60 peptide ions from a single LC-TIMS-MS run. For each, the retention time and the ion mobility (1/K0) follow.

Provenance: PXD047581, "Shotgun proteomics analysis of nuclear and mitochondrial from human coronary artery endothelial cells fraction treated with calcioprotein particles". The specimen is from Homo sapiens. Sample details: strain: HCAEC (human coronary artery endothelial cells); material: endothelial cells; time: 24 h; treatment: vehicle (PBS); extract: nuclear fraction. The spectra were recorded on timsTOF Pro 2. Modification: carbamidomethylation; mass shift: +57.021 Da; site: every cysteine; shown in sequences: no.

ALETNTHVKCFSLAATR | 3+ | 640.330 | 19.7 min | 0.888
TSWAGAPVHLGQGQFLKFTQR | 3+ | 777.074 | 36.8 min | 1.047
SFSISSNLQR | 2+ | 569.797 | 22.0 min | 0.897
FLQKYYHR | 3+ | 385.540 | 9.8 min | 0.695
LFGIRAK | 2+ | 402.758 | 15.3 min | 0.784
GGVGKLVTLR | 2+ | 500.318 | 16.8 min | 0.869
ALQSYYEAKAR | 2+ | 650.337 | 11.7 min | 0.999
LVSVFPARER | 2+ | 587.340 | 19.2 min | 0.917
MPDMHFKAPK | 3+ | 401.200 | 15.9 min | 0.746
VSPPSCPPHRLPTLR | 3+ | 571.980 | 18.5 min | 0.808
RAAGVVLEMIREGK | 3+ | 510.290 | 23.8 min | 0.839
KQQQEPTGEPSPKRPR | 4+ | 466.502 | 7.8 min | 0.754
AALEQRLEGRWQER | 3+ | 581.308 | 17.1 min | 0.829
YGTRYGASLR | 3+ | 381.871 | 10.3 min | 0.734
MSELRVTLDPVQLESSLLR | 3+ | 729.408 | 48.9 min | 0.892
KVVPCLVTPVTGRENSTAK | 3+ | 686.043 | 18.6 min | 0.966
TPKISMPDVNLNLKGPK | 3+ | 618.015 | 31.8 min | 0.931
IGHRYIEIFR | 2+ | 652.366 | 19.6 min | 0.973
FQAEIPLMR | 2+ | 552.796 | 35.6 min | 0.858
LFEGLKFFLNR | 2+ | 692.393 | 46.1 min | 1.032
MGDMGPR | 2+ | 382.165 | 9.2 min | 0.702
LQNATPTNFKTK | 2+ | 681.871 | 10.8 min | 0.970
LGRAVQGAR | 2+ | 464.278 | 7.5 min | 0.843
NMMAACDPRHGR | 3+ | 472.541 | 8.9 min | 0.734
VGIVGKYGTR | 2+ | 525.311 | 11.6 min | 0.898
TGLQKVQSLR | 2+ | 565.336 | 11.4 min | 0.914
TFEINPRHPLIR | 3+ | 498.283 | 22.8 min | 0.819
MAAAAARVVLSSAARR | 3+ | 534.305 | 19.6 min | 0.814
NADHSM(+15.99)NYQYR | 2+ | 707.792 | 8.0 min | 0.955
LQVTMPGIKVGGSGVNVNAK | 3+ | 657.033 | 32.8 min | 0.851
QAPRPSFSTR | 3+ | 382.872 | 9.8 min | 0.779
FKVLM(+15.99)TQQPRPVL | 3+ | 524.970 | 26.9 min | 0.783
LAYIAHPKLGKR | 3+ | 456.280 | 10.8 min | 0.762
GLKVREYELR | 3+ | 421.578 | 13.5 min | 0.727
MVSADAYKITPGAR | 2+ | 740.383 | 18.7 min | 1.027
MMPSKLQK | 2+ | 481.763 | 8.8 min | 0.847
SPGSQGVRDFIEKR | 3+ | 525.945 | 15.0 min | 0.783
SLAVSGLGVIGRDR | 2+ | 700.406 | 27.7 min | 1.041
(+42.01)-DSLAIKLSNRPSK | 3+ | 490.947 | 38.2 min | 0.769
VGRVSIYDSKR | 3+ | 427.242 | 9.0 min | 0.745
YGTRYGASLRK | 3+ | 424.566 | 8.5 min | 0.736
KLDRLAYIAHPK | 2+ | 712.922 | 12.8 min | 1.000
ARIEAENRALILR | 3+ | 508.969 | 17.0 min | 0.814
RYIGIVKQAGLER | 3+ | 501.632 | 15.7 min | 0.816
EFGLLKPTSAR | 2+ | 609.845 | 21.1 min | 0.958
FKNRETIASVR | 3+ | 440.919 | 8.9 min | 0.799
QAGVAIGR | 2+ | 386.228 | 10.2 min | 0.737
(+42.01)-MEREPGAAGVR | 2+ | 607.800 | 13.9 min | 0.898
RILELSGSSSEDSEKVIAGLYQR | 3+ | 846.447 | 34.3 min | 1.074
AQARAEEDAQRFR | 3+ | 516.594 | 8.4 min | 0.825
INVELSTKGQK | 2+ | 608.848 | 12.2 min | 0.953
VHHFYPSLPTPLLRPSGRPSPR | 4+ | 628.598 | 26.8 min | 0.918
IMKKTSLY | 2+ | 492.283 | 10.5 min | 0.861
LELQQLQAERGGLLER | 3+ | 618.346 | 31.6 min | 0.875
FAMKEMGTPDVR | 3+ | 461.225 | 20.3 min | 0.746
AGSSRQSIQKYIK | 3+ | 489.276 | 9.9 min | 0.781
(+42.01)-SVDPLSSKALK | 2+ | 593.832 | 25.0 min | 0.919
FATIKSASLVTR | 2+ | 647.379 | 20.0 min | 1.000
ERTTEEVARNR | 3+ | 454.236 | 7.3 min | 0.783
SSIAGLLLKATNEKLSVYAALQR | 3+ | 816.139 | 45.9 min | 1.058